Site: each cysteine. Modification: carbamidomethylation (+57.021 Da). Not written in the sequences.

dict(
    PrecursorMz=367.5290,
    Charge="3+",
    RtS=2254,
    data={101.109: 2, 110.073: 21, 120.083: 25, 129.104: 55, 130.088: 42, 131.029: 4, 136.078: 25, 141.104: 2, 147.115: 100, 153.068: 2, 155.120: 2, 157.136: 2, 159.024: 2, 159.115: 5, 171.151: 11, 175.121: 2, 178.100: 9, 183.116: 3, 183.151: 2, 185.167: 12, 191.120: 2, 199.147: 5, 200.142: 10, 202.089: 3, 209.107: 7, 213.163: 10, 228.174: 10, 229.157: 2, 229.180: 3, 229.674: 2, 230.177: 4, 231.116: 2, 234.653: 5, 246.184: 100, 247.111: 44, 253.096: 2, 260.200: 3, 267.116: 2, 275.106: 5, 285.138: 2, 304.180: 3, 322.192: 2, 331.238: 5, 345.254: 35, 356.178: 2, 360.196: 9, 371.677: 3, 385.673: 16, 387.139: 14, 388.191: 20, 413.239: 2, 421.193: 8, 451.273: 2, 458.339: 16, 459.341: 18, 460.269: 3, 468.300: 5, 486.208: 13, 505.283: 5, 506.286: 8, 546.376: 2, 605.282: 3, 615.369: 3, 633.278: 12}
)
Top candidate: M[Oxidation]GAE[Dehydrated]VFHALK (0.90)
Mods: oxidation on M1 and dehydration on E4
Chemical formula: C50H77N13O13S
Theoretical neutral mass: 1099.5485 Da
Error: +15.2 ppm
Intensity explained: 45%
Backbone bonds with an ion: 7 of 9
Observed mass: 1099.565 Da
Matched peaks: 147.12 = y1, 260.20 = y2, 331.24 = y3, 468.30 = y4, 234.65 = y4++, 615.37 = y5, 413.24 = y7++, 387.14 = b4, 486.21 = b5, 633.28 = b6, 385.67 = b7++, 421.19 = b8++, 129.10 = y1-H2O, 130.09 = y1-NH3, 451.27 = y4-NH3, 605.28 = a6, 322.19 = int HAL, 356.18 = int FHA, 101.11 = immonium K, 110.07 = immonium H, 120.08 = immonium F

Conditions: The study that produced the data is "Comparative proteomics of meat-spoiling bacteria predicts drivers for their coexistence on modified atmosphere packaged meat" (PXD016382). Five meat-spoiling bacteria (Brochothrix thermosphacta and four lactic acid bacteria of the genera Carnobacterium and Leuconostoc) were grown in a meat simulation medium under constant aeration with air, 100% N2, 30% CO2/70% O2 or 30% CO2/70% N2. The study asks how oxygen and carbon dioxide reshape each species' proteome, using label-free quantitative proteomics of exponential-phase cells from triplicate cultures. Conditions of this sample: material: bacterial cells; medium: meat simulation medium; time: exponential growth phase. The digest was prepared with trypsin. Acquired on Q Exactive HF-X with HCD.